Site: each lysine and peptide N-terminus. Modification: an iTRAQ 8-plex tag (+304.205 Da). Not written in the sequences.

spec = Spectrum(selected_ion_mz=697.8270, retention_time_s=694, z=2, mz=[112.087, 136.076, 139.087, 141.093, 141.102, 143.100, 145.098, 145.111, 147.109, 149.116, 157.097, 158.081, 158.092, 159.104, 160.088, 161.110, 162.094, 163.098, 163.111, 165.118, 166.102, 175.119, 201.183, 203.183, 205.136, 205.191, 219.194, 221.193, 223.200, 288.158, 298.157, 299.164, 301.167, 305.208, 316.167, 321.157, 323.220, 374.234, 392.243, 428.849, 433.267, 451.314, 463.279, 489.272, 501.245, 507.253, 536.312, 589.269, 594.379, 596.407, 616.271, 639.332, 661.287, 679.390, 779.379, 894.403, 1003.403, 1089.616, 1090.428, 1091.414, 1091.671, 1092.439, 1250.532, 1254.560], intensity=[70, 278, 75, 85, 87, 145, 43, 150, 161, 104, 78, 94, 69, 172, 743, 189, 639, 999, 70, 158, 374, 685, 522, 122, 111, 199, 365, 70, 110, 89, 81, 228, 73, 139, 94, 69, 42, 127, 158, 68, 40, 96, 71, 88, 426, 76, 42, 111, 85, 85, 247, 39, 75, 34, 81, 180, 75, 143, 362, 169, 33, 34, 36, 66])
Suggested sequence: SGSGADDYYR
Confidence in the match: good, 90%
Close rivals: none found
Mods: only the fixed ones
Elemental formula: C52[13C]7H87N16[15N]O22
Monoisotopic mass: 1393.6417 Da
Precursor error: -1.6 ppm
Cleavages seen: 4 of 9
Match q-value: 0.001
Measured neutral mass: 1393.639 Da
Peak annotations:
112.087 imm. R-NH3
136.076 imm. Y
158.092 y1-NH3
175.119 y1
321.157 y2-NH3
392.243 b1
501.245 y3
616.271 y4
779.379 b6
894.403 b7
1003.403 y9

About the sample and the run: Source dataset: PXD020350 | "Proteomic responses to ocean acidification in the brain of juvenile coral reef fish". Biological source: Acanthochromis polyacanthus. Sample conditions: material: whole brain; time: juvenile, 5 weeks old; extract: protein, tryptic peptides, SCX fractionated; mixed channels: control and elevated CO2 (short-term, long-term, inter-generational) for sensitive and tolerant parental phenotypes. Digestion of the proteins employed trypsin. Recorded on Q Exactive HF.